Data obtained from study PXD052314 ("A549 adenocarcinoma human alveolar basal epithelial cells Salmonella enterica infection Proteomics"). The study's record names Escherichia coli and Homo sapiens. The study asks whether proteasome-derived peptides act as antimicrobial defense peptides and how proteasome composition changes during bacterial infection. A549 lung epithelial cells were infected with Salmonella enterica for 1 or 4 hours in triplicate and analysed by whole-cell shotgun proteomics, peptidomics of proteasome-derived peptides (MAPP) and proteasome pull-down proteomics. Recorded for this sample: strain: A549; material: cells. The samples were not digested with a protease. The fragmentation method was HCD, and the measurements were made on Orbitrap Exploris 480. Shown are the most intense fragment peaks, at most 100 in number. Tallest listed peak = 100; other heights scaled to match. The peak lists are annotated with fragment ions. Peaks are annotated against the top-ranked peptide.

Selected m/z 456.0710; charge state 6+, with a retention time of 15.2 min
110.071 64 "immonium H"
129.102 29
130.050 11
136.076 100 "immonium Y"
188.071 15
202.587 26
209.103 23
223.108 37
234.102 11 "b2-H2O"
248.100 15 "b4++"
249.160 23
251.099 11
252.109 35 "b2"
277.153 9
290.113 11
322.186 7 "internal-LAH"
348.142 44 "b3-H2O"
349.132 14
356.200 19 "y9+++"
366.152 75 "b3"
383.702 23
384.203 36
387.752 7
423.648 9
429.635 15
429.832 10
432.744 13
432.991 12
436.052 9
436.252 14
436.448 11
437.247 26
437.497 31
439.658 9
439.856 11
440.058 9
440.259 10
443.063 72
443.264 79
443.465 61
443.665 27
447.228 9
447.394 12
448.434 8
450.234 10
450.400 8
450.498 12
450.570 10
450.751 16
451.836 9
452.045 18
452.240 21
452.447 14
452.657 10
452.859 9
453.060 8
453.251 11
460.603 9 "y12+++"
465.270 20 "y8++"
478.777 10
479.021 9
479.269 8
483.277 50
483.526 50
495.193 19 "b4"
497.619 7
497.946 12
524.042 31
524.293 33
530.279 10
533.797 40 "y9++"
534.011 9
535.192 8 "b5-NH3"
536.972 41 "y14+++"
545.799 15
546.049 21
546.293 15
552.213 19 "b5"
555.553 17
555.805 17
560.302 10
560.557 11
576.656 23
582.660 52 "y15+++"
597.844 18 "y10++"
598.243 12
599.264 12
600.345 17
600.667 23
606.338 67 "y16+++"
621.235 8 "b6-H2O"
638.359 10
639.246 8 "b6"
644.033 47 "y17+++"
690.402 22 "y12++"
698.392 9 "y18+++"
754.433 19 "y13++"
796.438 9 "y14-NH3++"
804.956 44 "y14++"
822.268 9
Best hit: HNNEGSYLAHTQGKKHQTNLARRA
Conf.: very high, 99%
Chemical formula: C114H183N43O36
Theoretical neutral mass: 2730.3811 Da
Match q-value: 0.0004
Precursor neutral mass: 2730.382 Da
Order not fixed by the main ion series: H1-N2, G13-K14, Q17-A24